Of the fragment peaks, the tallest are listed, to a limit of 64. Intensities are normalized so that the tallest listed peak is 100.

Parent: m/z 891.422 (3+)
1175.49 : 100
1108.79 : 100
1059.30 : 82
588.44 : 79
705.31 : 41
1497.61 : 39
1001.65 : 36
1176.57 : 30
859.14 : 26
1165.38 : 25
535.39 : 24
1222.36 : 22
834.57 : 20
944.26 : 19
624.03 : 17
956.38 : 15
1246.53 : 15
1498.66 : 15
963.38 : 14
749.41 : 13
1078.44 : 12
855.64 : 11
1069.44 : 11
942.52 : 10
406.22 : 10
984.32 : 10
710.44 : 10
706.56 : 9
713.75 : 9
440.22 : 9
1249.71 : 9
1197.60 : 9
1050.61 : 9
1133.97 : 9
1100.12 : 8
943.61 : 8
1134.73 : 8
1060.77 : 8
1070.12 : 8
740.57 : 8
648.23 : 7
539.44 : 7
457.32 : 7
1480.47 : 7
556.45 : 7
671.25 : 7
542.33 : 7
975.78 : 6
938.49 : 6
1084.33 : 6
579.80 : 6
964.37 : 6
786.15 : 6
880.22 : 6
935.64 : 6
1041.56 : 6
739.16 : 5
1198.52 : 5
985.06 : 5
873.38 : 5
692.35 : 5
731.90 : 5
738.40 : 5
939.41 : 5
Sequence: TGANLVDDGLKINDAPDEEGLEAC[+57.0215]R - firm, 99%
PTMs: carbamidomethylation on C24; Calculated monoisotopic mass: 2671.2395 Da; Intensity explained: 82%; Bond coverage: 18 of 24; Residues the ladder does not order: T1-A3, G9-L10, K11-I12, N13-D14, A23-C24
Matched peaks:
mz,ion
406.22,y3
535.39,y4
648.23,y5
705.31,y6
834.57,y7
963.38,y8
1078.44,y9
1175.49,y10
588.44,y10(2+)
1246.53,y11
738.40,y13(2+)
859.14,y15(2+)
944.26,y17(2+)
1001.65,y18(2+)
1059.30,y19(2+)
706.56,y19(3+)
1108.79,y20(2+)
1165.38,y21(2+)
1222.36,y22(2+)
457.32,b5
671.25,b7
956.38,b10
1197.60,b12
713.75,b14(2+)
1497.61,b15
749.41,b15(2+)
855.64,b17(2+)
984.32,b19(2+)
1069.44,b21(2+)
1133.97,b22(2+)
1249.71,b24(2+)
440.22,b5-NH3
938.49,b10-H2O
964.37,y8 isotope
1176.57,y10 isotope
1198.52,b12 isotope
1498.66,b15 isotope

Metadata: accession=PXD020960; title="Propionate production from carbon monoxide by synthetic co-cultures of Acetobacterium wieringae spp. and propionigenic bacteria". Species listed for the study: Acetobacterium wieringae and Anaerotignum neopropionicum DSM 3847. Sample details: strain: Acetobacterium wieringae strain JM + Anaerotignum neopropionicum DSM 3847; material: cell pellet; treatment: carbon monoxide with 20 mM acetate; medium: basal medium with 1 mM formate, 0.1 g/L yeast extract, 20 mM acetate, CO/N2/CO2 (50:30:20) headspace; time: day 4; extract: SDS lysate, in-gel trypsin digest; fraction: gel slice 1. The proteins were cleaved with trypsin. Acquisition: CID on LTQ Orbitrap. Low-resolution MS/MS; allow 0.5 m/z on fragment masses.